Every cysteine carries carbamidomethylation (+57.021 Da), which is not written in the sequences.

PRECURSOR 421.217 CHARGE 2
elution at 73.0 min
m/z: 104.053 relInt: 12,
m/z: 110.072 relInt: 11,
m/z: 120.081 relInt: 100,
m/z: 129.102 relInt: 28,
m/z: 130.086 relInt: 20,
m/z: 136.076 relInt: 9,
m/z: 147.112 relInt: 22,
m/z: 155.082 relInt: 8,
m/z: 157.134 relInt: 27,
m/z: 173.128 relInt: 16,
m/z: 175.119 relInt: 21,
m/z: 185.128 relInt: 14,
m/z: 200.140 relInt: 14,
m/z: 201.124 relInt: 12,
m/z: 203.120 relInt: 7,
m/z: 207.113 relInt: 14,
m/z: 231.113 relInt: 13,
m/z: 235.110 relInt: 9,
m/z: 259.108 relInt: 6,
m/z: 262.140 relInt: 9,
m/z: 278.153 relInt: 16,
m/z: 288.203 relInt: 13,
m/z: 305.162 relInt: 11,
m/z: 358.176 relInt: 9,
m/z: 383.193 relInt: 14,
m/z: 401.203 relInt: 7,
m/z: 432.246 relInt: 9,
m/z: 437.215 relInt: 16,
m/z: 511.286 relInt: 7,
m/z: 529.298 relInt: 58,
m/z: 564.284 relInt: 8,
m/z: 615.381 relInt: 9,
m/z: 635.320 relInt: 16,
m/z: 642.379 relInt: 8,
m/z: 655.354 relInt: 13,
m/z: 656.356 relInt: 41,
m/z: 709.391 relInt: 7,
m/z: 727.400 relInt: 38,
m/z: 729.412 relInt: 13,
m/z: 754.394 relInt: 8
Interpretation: SFT(-18.01)FVMK, 55%
Observed mass: 840.419 Da
Assignments:
mz,ion
104.053,M immonium
120.081,F immonium
129.102,y1-H2O
130.086,y1-NH3
147.112,y1
207.113,a2
235.110,b2
278.153,y2
564.284,b5
754.394,y6

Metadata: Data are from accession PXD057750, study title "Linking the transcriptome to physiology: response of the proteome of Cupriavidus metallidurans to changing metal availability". This one is from Cupriavidus metallidurans CH34. Proteins were proteolysed with trypsin. Mass spectrometer Orbitrap Exploris 480, fragmentation HCD.